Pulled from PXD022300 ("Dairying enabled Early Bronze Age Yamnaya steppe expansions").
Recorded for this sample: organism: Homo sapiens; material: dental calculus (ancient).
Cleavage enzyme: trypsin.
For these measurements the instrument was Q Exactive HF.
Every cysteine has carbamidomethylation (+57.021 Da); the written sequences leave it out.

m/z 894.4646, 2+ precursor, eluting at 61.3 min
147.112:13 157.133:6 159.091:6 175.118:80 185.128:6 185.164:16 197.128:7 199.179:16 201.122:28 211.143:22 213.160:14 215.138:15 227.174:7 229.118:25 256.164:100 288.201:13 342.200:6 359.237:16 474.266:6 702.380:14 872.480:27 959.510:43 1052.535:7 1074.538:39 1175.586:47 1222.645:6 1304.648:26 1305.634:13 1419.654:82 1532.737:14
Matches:
#1 AAILDETDSGLDIDALR 90%
Modified residues: none
Monoisotopic mass: 1786.8949 Da
Share of listed intensity explained: 80%
Cleavages seen: 11 of 16
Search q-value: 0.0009
Neutral mass: 1786.915 Da
Assigned peaks:
- internal AI-CO, 157.133
- y1, 175.118
- internal AI, 185.128
- internal IL-CO, 199.179
- internal LD-CO, 201.122
- internal IL, 227.174
- internal LD, 229.118
- b3, 256.164
- y2, 288.201
- internal ILD, 342.200
- y3, 359.237
- y4, 474.266
- y6, 702.380
- y8, 872.480
- y9, 959.510
- y10, 1074.538
- y11, 1175.586
- y13, 1419.654
- y14, 1532.737